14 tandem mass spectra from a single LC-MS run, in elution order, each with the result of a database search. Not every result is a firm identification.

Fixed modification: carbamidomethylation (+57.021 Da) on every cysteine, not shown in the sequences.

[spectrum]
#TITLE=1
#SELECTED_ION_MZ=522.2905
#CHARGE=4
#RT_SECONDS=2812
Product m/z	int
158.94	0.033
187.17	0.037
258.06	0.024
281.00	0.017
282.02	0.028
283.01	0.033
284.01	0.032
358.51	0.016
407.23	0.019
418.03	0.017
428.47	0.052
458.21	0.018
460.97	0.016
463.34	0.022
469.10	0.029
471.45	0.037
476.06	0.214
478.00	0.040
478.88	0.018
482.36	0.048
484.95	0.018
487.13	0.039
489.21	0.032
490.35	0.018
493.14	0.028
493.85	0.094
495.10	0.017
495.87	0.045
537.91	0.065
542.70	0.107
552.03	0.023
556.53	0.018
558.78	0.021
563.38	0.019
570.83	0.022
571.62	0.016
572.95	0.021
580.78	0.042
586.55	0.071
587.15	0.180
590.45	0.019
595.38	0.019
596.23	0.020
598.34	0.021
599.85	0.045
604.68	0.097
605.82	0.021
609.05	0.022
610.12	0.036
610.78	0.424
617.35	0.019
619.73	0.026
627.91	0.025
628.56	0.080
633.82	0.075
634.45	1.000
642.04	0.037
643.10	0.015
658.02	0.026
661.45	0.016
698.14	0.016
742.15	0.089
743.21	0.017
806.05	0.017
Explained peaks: 642.04 -> y11++, 742.15 -> y13++, 610.78 -> y16+++, 634.45 -> y17+++, 187.17 -> b2, 258.06 -> b3, 476.06 -> b5, 493.85 -> b10-H2O++, 587.15 -> y15+++ or b6-NH3, 604.68 -> y16-H2O+++ or b6
Peptide call: DAAAFKAESLKHTQRKLTA [0.99]
Intensity explained: 57%
Cleavages seen: 5 of 18
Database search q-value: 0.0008
Cleavage: one end was not made by the enzyme

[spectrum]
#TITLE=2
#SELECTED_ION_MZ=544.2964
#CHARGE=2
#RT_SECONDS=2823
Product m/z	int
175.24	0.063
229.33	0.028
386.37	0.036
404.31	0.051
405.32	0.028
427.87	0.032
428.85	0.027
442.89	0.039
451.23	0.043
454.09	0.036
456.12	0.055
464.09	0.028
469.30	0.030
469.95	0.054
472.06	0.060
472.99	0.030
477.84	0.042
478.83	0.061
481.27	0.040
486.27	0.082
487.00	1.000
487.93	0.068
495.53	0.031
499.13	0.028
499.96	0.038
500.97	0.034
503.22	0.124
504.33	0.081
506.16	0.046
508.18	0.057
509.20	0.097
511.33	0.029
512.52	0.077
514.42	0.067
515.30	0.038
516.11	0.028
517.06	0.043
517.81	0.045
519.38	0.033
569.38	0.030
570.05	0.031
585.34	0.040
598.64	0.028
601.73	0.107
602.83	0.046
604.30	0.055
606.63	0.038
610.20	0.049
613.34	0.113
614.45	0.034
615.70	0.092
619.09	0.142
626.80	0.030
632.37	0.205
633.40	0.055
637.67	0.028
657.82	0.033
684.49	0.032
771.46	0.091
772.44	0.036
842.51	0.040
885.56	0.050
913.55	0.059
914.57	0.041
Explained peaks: 175.24 -> y1, 404.31 -> y4, 503.22 -> y5, 632.37 -> y6, 487.00 -> y9++, 585.34 -> b5, 684.49 -> b6, 771.46 -> b7, 842.51 -> b8, 913.55 -> b9, 486.27 -> y5-NH3, 885.56 -> a9, 633.40 -> y6 13C, 772.44 -> b7 13C, 914.57 -> b9 13C
Peptide call: DALREVSAAR [0.99]
Intensity explained: 45%
Cleavages seen: 7 of 9
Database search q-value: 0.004
Cleavage: one end was not made by the enzyme

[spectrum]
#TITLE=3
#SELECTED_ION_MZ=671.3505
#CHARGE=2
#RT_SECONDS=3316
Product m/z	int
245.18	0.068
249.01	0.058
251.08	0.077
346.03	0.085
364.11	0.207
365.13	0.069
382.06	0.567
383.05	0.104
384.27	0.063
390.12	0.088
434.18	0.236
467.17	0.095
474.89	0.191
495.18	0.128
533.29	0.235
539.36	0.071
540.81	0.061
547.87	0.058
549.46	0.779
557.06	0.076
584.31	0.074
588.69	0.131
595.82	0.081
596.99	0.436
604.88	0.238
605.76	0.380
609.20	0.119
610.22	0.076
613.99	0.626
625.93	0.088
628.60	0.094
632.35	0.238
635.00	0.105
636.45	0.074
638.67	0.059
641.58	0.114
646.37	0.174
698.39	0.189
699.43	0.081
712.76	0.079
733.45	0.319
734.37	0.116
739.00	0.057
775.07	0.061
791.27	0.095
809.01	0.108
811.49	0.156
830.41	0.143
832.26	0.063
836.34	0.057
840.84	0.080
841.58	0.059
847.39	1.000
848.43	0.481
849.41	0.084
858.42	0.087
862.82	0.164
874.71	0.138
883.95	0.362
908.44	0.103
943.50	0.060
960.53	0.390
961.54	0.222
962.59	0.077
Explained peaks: 434.18 -> y3, 533.29 -> y4, 646.37 -> y5, 733.45 -> y6, 847.39 -> y7, 960.53 -> y8, 549.46 -> y9++, 613.99 -> y10++, 245.18 -> b2, 382.06 -> b3, 495.18 -> b4, 609.20 -> b5, 908.44 -> b8, 596.99 -> b10++, 830.41 -> y7-NH3, 943.50 -> y8-NH3, 364.11 -> b3-H2O, 791.27 -> b7-H2O, 467.17 -> a4, 365.13 -> b3-H2O 13C, 383.05 -> b3 13C, 734.37 -> y6 13C, 848.43 -> y7 13C, 961.54 -> y8 13C
Peptide call: DEHINSLVRKM [0.99]
Intensity explained: 60%
Cleavages seen: 9 of 10
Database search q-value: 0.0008
Cleavage: one end was not made by the enzyme

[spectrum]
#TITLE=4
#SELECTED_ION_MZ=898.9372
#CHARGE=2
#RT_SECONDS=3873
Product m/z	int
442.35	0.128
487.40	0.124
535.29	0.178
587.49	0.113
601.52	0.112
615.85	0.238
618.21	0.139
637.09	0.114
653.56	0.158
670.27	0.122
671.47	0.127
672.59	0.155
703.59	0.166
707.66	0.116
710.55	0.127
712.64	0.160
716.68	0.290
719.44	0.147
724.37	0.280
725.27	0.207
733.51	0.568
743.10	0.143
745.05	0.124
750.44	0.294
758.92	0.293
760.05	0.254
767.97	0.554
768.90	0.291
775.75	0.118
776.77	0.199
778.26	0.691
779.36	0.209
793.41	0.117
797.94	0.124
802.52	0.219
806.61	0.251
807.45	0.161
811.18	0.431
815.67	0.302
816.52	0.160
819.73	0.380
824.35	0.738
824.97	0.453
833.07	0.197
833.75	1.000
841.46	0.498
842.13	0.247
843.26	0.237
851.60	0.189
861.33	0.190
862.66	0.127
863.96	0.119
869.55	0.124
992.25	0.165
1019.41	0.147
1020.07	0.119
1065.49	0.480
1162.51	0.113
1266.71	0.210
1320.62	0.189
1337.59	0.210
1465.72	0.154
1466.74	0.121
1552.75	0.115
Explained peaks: 618.21 -> y6, 861.33 -> y8, 1019.41 -> y10, 841.46 -> y16++, 487.40 -> b4, 778.26 -> b7, 1065.49 -> b10, 1266.71 -> b12, 1337.59 -> b13, 1465.72 -> b14, 733.51 -> b14++, 1552.75 -> b15, 833.75 -> b16++, 442.35 -> y4-H2O, 1162.51 -> b11-NH3, 1320.62 -> b13-NH3, 750.44 -> a7, 779.36 -> b7 13C, 1466.74 -> b14 13C
Peptide call: DKKN[+0.9840]GAYTGENSAQSLI [0.95]
Intensity explained: 37%
Cleavages seen: 11 of 16
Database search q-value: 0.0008

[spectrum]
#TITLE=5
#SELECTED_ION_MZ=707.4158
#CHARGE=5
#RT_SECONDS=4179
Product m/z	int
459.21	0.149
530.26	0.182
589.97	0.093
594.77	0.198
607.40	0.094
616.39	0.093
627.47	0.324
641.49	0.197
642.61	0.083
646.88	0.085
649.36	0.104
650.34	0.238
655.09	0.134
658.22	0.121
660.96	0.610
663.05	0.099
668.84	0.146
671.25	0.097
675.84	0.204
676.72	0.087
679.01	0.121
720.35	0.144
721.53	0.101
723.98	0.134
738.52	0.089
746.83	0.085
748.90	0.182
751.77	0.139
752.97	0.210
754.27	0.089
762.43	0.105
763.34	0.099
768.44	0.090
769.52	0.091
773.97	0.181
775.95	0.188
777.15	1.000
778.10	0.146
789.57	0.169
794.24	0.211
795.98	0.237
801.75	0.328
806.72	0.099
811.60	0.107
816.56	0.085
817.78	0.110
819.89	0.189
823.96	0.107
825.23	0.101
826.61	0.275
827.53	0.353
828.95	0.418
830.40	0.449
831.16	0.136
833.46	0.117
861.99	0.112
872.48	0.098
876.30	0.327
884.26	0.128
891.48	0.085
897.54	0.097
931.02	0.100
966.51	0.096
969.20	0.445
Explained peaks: 459.21 -> y5, 530.26 -> y6, 777.15 -> y17++, 826.61 -> y18++, 876.30 -> y19++, 627.47 -> y20+++, 616.39 -> b6, 827.53 -> b16++, 660.96 -> b19+++
Peptide call: DVDTGKTRVKLPSGAKKVVPSSARGVVGIVAGGGRI picked at isotope +1 [0.90]
Intensity explained: 29%
Cleavages seen: 7 of 35
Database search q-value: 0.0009

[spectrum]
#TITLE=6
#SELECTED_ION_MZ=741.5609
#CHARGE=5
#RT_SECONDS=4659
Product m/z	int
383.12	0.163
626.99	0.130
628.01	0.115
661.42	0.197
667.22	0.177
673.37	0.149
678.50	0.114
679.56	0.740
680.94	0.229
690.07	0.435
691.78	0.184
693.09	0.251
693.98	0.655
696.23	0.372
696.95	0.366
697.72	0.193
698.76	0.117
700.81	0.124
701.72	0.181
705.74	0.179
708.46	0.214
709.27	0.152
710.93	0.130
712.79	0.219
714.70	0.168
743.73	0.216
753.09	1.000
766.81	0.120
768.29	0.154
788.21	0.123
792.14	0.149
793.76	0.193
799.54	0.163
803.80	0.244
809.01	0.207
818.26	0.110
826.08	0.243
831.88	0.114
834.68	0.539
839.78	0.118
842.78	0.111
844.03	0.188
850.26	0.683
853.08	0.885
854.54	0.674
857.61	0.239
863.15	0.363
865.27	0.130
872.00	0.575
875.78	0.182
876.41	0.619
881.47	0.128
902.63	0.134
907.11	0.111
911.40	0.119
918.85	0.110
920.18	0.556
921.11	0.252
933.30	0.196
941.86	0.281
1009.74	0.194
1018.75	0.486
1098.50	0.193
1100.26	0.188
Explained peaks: 753.09 -> y13++, 834.68 -> y14++, 863.15 -> y15++, 920.18 -> y16++, 853.08 -> b16++, 933.30 -> b17++, 1018.75 -> b19++, 679.56 -> b19+++, 1100.26 -> b20++
Peptide call: DSSPPRGEVWIRGPAVCNGYLNRPEDNKAAFTE picked at isotope +1 [0.85]
Intensity explained: 29%
Cleavages seen: 5 of 32
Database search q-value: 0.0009

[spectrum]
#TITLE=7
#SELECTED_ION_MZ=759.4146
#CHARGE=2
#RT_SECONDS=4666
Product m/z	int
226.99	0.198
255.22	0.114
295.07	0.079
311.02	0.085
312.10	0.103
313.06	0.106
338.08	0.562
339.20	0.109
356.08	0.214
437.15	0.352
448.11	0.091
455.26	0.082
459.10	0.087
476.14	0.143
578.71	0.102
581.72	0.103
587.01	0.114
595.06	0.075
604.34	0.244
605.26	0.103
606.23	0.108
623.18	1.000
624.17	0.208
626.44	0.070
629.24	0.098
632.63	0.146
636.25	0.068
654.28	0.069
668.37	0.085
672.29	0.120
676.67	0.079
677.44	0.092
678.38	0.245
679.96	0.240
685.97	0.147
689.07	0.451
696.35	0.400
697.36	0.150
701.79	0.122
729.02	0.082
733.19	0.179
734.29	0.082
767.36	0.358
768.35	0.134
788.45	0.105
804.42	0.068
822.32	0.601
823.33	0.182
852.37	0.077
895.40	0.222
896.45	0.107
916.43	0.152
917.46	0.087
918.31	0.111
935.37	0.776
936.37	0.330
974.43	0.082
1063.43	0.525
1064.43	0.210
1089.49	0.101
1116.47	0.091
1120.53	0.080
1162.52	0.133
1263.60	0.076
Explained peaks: 311.02 -> y2, 623.18 -> y5, 822.32 -> y7, 935.37 -> y8, 1063.43 -> y9, 1162.52 -> y10, 581.72 -> y10++, 1263.60 -> y11, 689.07 -> y12++, 356.08 -> b3, 455.26 -> b4, 696.35 -> b6, 767.36 -> b7, 895.40 -> b8, 604.34 -> b11++, 685.97 -> b12++, 606.23 -> y5-NH3, 804.42 -> y7-H2O, 338.08 -> b3-H2O, 437.15 -> b4-H2O, 678.38 -> b6-H2O, 974.43 -> b9-H2O, 226.99 -> a2, 668.37 -> a6, 624.17 -> y5 13C, 697.36 -> b6 13C, 768.35 -> b7 13C, 823.33 -> y7 13C, 896.45 -> b8 13C, 936.37 -> y8 13C, 1064.43 -> y9 13C
Peptide call: [+26.0157]-DLTVKLAKPTNYE [0.90]
Intensity explained: 71%
Cleavages seen: 10 of 12
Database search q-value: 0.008

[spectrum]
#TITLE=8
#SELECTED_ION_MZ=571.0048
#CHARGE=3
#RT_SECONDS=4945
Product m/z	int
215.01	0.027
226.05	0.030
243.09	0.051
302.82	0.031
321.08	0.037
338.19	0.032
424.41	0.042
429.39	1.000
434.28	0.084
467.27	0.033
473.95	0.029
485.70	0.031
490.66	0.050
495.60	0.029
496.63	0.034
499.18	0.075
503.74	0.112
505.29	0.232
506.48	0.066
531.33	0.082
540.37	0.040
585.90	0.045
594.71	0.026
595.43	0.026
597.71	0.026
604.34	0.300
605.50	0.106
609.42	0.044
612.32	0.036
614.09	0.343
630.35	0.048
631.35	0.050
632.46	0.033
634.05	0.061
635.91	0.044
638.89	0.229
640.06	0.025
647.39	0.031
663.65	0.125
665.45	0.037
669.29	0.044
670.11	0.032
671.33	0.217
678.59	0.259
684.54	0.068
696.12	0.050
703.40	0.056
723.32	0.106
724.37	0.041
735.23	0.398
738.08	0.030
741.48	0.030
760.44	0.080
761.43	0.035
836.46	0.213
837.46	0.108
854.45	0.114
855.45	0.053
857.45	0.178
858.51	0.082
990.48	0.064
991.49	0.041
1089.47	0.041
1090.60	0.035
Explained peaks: 321.08 -> y3, 434.28 -> y4, 505.29 -> y5, 604.34 -> y6, 703.40 -> y7, 760.44 -> y8, 857.45 -> y9, 429.39 -> y9++, 485.70 -> y10++, 614.09 -> y13++, 678.59 -> y14++, 735.23 -> y15++, 243.09 -> b2, 741.48 -> b7, 854.45 -> b8, 338.19 -> b3-H2O, 723.32 -> b7-H2O, 836.46 -> b8-H2O, 506.48 -> y5 13C, 605.50 -> y6 13C, 761.43 -> y8 13C, 837.46 -> b8-H2O 13C, 855.45 -> b8 13C, 858.51 -> y9 13C
Peptide call: ELLEGKALPGVVALSSK [0.99]
Intensity explained: 65%
Cleavages seen: 11 of 16
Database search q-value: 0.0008
Cleavage: one end was not made by the enzyme

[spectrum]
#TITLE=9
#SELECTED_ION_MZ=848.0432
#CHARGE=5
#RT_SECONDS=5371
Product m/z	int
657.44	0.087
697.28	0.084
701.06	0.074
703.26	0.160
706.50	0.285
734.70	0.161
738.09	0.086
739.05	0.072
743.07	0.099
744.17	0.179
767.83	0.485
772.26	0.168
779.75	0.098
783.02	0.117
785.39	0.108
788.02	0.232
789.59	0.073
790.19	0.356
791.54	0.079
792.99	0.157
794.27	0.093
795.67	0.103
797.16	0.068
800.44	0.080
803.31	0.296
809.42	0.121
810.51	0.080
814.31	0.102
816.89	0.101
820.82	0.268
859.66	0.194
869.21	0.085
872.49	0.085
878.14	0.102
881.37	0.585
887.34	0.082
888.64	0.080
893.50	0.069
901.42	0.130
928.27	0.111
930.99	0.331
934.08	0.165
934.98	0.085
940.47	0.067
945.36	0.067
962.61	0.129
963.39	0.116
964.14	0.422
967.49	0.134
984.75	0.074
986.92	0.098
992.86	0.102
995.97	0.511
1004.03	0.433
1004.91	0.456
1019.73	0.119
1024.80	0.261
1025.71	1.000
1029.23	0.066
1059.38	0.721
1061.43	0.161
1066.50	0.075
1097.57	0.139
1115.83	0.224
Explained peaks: 767.83 -> y13++, 881.37 -> y16++, 930.99 -> y17++, 1004.91 -> y18++, 1066.50 -> b9, 893.50 -> b8-NH3
Peptide call: DNTLPKKIRNAQLAQYNFIFVVGAEEESTNSVNVRN[+0.9840]R [0.30]; DNTLPKKIRNAQLAQYNFIFVVGAEEESTN[+0.9840]SVNVRNR [0.25]; DNTLPKKIRNAQLAQYNFIFVVGAEEESTNSVN[+0.9840]VRNR [0.25]
The site of the modification is ambiguous.

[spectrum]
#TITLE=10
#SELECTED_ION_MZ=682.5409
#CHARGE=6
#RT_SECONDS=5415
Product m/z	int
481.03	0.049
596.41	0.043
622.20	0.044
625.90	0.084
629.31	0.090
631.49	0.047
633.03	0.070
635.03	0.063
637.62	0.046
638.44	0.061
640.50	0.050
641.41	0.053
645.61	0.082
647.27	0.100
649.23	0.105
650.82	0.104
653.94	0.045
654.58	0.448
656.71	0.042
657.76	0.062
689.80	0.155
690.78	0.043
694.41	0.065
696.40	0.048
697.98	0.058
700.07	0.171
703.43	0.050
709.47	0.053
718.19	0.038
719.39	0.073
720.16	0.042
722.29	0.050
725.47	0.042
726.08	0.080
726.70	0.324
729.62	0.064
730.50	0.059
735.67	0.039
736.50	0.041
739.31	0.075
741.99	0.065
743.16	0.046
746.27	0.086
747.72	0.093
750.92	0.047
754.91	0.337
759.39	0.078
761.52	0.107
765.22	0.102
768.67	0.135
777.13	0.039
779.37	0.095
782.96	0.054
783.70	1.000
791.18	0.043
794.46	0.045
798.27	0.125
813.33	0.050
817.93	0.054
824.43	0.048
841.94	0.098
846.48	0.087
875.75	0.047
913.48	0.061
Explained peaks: 596.41 -> y5, 709.47 -> y6, 846.48 -> y14++, 783.70 -> b7
Peptide call: DRNAARVLFVHRNVPGVLRQVNELFIDHNIKSQFS picked at isotope +1 [0.55]

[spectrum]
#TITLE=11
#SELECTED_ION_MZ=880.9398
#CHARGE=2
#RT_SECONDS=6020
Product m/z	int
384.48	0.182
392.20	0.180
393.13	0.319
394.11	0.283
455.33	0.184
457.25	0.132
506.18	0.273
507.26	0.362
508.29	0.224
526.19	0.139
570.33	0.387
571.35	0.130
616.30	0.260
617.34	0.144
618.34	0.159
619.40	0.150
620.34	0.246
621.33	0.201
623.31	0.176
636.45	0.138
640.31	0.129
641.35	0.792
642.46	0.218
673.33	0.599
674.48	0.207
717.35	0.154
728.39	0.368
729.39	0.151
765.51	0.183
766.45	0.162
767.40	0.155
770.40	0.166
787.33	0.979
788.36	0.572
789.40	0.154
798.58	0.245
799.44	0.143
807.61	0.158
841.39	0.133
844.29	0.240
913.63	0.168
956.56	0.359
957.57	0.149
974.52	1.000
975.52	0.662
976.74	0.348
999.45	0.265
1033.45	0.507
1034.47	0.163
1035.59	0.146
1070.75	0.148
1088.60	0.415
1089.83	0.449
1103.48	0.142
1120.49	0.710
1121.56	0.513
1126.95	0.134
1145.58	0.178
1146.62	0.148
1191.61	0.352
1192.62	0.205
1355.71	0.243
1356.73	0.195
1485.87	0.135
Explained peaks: 616.30 -> y5, 673.33 -> y6, 787.33 -> y7, 1033.45 -> y9, 1120.49 -> y10, 1191.61 -> y11, 457.25 -> b5, 570.33 -> b6, 641.35 -> b7, 728.39 -> b8, 974.52 -> b10, 1088.60 -> b11, 1145.58 -> b12, 1355.71 -> b14, 807.61 -> b16++, 770.40 -> y7-NH3, 1103.48 -> y10-NH3, 623.31 -> b7-H2O, 956.56 -> b10-H2O, 571.35 -> b6 13C, 642.46 -> b7 13C, 674.48 -> y6 13C, 729.39 -> b8 13C, 788.36 -> y7 13C, 957.57 -> b10-H2O 13C, 975.52 -> b10 13C, 1034.47 -> y9 13C, 1121.56 -> y10 13C, 1146.62 -> b12 13C, 1192.62 -> y11 13C, 1356.73 -> b14 13C
Peptide call: DAAKALASFVNGPIEEQ[+0.9840] [0.75]

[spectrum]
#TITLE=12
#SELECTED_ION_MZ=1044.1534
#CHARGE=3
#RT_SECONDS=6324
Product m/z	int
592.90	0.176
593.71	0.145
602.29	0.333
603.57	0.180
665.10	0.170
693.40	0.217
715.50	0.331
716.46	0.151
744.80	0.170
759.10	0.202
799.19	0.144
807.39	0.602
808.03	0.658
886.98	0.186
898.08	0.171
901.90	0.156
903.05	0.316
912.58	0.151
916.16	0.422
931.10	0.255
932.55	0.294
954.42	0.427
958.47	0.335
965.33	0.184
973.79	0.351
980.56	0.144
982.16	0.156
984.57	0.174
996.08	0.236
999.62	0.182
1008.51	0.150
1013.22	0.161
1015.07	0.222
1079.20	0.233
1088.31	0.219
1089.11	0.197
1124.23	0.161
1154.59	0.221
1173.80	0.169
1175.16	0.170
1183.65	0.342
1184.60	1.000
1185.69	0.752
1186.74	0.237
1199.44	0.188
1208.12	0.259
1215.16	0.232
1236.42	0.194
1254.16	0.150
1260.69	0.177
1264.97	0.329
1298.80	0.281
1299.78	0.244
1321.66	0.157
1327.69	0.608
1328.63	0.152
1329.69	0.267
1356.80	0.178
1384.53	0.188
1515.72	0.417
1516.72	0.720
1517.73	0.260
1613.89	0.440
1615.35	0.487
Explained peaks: 602.29 -> y5, 715.50 -> y6, 1184.60 -> y11, 592.90 -> y11++, 1298.80 -> y12, 1516.72 -> y14, 759.10 -> y14++, 1613.89 -> y15, 901.90 -> y17++, 958.47 -> y18++, 1088.31 -> y20++, 954.42 -> b8, 1327.69 -> b11, 1384.53 -> b12, 1515.72 -> b13, 916.16 -> b16++, 716.46 -> y6 13C, 1185.69 -> y11 13C, 1299.78 -> y12 13C, 1328.63 -> b11 13C, 1517.73 -> y14 13C
Peptide call: DAFRCSGCPYIGMPAFNPGDTVILAENR picked at isotope +2 [0.75]; DAFRCSGCPYIGMPAFN[+0.9840]PGDTVILAENR picked at isotope +1 [0.10]
The extra dalton could be deamidation or an isotope peak.

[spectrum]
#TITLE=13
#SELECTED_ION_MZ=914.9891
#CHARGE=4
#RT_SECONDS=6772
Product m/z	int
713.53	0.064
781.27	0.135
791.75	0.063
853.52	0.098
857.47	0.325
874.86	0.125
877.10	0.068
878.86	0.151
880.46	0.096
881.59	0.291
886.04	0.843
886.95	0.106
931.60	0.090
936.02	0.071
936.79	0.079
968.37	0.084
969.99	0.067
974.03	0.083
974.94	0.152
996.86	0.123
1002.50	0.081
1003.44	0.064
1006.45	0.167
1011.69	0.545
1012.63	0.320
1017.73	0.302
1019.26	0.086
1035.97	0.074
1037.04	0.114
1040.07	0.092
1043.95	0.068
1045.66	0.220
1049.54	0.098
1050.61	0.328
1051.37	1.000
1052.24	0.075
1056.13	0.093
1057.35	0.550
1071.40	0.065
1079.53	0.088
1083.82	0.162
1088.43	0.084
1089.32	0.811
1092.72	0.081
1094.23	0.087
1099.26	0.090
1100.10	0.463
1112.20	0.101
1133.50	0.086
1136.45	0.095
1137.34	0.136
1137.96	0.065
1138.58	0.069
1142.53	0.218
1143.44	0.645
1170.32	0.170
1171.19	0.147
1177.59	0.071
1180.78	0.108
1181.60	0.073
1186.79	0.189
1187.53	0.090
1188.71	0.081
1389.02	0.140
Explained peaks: 781.27 -> y6, 880.46 -> y7, 857.47 -> y15++, 1170.32 -> y21++, 1143.44 -> b20++, 1186.79 -> b21++, 1389.02 -> b25++, 1057.35 -> b28+++
Peptide call: DNYLTQLTLRVPSLARTLTQSFGAEVRHQQNV picked at isotope +1 [0.98]
Intensity explained: 19%
Cleavages seen: 7 of 31
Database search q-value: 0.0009

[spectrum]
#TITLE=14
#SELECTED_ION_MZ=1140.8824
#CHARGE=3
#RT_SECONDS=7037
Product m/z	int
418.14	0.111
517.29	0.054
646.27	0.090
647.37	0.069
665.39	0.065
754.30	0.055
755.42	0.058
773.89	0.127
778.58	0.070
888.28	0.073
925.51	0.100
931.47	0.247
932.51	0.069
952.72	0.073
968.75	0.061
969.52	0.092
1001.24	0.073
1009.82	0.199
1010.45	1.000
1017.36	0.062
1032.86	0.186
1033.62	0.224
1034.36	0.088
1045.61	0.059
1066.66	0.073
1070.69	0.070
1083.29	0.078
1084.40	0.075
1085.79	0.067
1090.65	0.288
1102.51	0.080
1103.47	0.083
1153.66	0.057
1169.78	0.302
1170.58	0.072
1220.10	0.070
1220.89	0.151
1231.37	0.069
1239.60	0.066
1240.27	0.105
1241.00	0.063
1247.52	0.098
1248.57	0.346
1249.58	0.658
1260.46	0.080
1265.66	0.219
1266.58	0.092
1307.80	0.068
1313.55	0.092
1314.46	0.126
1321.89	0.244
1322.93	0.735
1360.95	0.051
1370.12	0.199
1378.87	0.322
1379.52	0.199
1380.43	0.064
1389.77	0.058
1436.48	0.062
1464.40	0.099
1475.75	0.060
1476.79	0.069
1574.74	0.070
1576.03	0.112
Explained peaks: 418.14 -> y8++, 931.47 -> y9, 773.89 -> y14++, 888.28 -> y16++, 969.52 -> y17++, 1033.62 -> y19++, 1090.65 -> y20++, 1169.78 -> y22++, 1220.10 -> y23++, 1248.57 -> y24++, 1321.89 -> y25++, 1378.87 -> y26++, 1102.51 -> y31+++, 665.39 -> b6, 925.51 -> b8, 1239.60 -> y24-H2O++, 1370.12 -> y26-NH3++ or y26-H2O++, 932.51 -> y9 13C
Peptide call: DTFMGIIFGTGTNGAYVEQMN[+0.9840]QIPKLAGKCTG [0.25]; DTFMGIIFGTGTNGAYVEQMNQ[+0.9840]IPKLAGKCTG [0.25]; DTFMGIIFGTGTNGAYVEQ[+0.9840]MNQIPKLAGKCTG [0.20]; DTFMGIIFGTGTN[+0.9840]GAYVEQMNQIPKLAGKCTG [0.10]
The site of the modification is ambiguous.

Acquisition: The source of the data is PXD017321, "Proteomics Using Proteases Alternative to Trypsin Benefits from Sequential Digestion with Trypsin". Sample source (organism): Schizosaccharomyces pombe OY26. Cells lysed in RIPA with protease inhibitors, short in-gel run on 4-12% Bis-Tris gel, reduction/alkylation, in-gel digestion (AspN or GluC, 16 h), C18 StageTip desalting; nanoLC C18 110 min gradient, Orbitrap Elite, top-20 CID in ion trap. Sample conditions: strain: oy26; material: whole cell lysate; extract: in-gel digest with AspN. Digested with Asp-N. Fragmentation: CID; instrument: LTQ Orbitrap Elite. Fragments were measured at unit resolution, so match them within 0.5 m/z.